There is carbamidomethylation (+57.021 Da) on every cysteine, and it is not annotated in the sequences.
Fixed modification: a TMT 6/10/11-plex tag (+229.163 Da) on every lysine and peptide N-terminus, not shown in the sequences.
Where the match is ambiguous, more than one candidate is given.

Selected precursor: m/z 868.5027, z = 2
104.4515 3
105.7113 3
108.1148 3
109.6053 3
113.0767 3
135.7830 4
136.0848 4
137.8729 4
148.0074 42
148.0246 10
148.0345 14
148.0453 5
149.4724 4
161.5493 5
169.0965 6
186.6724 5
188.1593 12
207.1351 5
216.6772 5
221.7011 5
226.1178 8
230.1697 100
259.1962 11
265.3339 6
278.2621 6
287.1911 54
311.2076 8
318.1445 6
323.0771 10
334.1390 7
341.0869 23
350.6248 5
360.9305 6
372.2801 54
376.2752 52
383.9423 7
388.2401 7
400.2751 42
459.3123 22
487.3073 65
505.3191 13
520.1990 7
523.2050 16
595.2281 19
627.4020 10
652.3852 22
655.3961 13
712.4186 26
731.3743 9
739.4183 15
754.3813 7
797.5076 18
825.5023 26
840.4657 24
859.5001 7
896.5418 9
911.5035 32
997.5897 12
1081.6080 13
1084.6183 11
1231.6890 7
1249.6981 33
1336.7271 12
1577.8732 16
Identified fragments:
376.2752: y1
505.3191: y2
652.3852: y3
739.4183: y4
840.4657: y5
911.5035: y6
1081.6080: y8
1249.6981: y10
1336.7271: y11
287.1911: b1
400.2751: b2
487.3073: b3
655.3961: b5
712.4186: b6
825.5023: b7
896.5418: b8
997.5897: b9
1084.6183: b10
1231.6890: b11
259.1962: a1
372.2801: a2
459.3123: a3
627.4020: a5
797.5076: a7
859.5001: precursor-H2O^2
169.0965: internal-PA
226.1178: internal-PAG
230.1697: whole tag
Possible identities:
1. GISPAGLATSFEK: secure
Modifications: only the fixed ones | Formula: C73[13C]8H132N16[15N]2O23 | Bonds covered: 11 of 12 | Order not fixed by the main ion series: P4-A5

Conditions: Enzyme used for proteolysis: trypsin. Tandem mass spectra were obtained on Orbitrap Fusion Lumos.